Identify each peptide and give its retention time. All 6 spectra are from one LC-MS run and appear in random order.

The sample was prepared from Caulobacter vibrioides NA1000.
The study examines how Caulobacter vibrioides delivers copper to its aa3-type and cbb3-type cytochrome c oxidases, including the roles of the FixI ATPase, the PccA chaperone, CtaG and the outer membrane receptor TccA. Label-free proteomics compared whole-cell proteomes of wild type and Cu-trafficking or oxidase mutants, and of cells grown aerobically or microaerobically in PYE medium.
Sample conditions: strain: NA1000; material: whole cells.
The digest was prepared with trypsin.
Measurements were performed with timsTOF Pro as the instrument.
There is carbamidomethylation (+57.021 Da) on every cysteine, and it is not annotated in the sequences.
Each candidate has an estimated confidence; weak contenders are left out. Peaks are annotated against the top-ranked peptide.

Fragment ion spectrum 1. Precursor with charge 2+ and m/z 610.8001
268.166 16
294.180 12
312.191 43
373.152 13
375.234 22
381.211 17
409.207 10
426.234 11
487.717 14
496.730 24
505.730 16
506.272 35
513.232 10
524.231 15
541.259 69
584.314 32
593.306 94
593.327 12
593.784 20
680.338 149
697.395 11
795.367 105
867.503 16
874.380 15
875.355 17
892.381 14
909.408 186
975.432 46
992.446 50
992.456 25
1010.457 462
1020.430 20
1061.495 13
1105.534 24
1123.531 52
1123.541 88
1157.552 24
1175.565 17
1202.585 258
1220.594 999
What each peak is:
y3: 375.234
y4: 506.272
y5: 593.306
y6: 680.338
y7: 795.367
y8: 909.408
y9: 1010.457
y9++: 505.730
y10: 1123.541
b3: 312.191
b4: 426.234
b5: 541.259
y8-NH3: 892.381
y9-H2O: 992.446
y9-H2O++: 496.730
y10-H2O: 1105.534
b3-H2O: 294.180
b4-NH3: 409.207
b5-NH3: 524.231
prec: 1220.594
Proposed sequence: PLTNDSSMSLR
Confidence: confident
Not ruled out: none
tR = 41.1 min

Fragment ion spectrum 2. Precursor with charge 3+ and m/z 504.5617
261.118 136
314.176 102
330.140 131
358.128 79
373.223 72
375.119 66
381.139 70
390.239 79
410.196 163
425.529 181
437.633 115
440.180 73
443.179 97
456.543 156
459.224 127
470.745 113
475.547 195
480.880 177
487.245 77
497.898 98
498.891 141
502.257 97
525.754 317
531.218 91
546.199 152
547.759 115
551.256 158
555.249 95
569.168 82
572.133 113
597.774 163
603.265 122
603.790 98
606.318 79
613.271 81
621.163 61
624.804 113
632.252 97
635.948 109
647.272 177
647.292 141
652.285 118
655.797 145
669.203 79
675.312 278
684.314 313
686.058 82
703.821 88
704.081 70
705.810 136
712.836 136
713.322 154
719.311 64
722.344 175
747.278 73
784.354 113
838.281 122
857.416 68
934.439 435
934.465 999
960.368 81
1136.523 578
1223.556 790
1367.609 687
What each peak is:
y5: 606.318
y8: 934.465
y10: 1136.523
y11: 1223.556
y12++: 655.797
y13: 1367.609
y13++: 684.314
y13+++: 456.543
y14+++: 475.547
y4-NH3: 502.257
y8-NH3++: 459.224
Proposed sequence: SGGSSSN(deam)GRDSESKR
Confidence: fairly confident
Not ruled out: none
tR = 0.2 min

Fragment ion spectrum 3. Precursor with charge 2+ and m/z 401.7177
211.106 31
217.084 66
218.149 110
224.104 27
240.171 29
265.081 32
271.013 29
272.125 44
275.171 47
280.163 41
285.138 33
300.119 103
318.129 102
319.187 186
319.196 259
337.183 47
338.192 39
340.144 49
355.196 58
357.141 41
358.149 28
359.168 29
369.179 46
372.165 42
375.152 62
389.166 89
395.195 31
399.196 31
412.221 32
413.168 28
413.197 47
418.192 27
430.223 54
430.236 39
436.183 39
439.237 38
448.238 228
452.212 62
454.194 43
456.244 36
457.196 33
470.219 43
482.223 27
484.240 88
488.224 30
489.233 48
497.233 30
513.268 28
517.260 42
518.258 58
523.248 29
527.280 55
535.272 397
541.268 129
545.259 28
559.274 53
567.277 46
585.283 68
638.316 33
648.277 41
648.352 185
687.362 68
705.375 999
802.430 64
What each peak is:
y2: 218.149
y3: 319.196
y4: 448.238
y5: 535.272
y6: 648.352
y7: 705.375
b4: 355.196
b5: 484.240
b6: 585.283
y4-H2O: 430.223
y5-H2O: 517.260
y7-H2O: 687.362
b4-H2O: 337.183
b6-H2O: 567.277
b7-H2O: 638.316
a3: 240.171
a5: 456.244
prec: 802.430
SET-H2O internal: 300.119
SET internal: 318.129
SETA internal: 389.166
Proposed sequence: PGISETAK
Confidence: confident
Not ruled out: none
tR = 24.3 min

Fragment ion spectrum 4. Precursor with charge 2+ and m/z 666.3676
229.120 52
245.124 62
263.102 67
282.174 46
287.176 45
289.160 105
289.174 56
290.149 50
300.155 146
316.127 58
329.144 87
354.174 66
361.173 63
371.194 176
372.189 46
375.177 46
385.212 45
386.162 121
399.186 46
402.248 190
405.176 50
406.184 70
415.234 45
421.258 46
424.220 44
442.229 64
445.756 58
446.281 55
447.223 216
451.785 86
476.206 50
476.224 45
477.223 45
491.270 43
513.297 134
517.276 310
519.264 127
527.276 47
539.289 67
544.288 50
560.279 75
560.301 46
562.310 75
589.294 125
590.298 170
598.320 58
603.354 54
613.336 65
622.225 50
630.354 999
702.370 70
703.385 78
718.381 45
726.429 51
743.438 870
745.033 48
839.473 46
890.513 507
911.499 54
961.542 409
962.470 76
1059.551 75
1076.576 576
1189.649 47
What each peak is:
y2: 289.160
y3: 402.248
y4: 517.276
y5: 630.354
y6: 743.438
y7: 890.513
y7++: 445.756
y8: 961.542
y9: 1076.576
y10: 1189.649
b4: 371.194
b5: 442.229
b6: 589.294
b7: 702.370
y3-NH3: 385.212
y5-NH3: 613.336
y9-NH3: 1059.551
b5-H2O: 424.220
ALD internal: 300.155
LDAF internal: 447.223
Proposed sequence: AALDAFILDLNR
Confidence: confident
Not ruled out: none
tR = 45.4 min

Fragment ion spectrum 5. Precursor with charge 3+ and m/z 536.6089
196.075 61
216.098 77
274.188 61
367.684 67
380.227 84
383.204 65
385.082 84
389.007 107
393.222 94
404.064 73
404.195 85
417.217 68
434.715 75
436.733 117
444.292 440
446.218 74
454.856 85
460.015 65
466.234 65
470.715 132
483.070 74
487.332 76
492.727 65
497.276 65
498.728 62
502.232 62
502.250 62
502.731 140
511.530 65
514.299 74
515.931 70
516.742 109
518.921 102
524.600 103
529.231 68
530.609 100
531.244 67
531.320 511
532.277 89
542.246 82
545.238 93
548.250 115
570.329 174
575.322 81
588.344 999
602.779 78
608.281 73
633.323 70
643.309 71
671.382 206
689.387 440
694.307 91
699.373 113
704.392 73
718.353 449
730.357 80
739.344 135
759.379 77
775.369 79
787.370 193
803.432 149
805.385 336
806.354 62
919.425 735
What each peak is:
y2: 274.188
y4: 444.292
y5: 531.320
y6: 588.344
y7: 689.387
y8: 803.432
b6: 718.353
b7: 805.385
b8: 919.425
y5-NH3: 514.299
y6-H2O: 570.329
y7-H2O: 671.382
y8-H2O++: 393.222
y9-H2O++: 436.733
y14-NH3++: 739.344
b5-H2O: 643.309
b7-H2O: 787.370
b9-NH3++: 502.232
prec-H2O+++: 530.609
NT internal: 216.098
Proposed sequence: LFREDGSNTGSGLVR
Confidence: confident
Not ruled out: none
tR = 25.4 min

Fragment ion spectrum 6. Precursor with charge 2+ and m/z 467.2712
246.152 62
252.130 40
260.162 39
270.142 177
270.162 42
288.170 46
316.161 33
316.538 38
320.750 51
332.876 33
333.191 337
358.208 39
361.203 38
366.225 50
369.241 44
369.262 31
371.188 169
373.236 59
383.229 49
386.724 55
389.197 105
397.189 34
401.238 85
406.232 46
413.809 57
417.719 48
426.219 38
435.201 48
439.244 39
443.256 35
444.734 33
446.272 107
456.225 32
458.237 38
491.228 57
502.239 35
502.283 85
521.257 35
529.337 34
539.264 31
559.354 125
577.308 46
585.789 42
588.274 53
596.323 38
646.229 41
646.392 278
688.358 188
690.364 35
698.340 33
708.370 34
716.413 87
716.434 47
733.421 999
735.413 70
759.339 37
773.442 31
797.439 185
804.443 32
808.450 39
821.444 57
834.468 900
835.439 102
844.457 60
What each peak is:
y2: 333.191
y3: 446.272
y4: 559.354
y5: 646.392
y6: 733.421
y7: 834.468
y2-NH3: 316.161
y6-H2O++: 358.208
b3-H2O: 270.142
a3: 260.162
SSLI internal: 401.238
Proposed sequence: VTSSLIWK
Confidence: confident
Not ruled out: none
tR = 37.5 min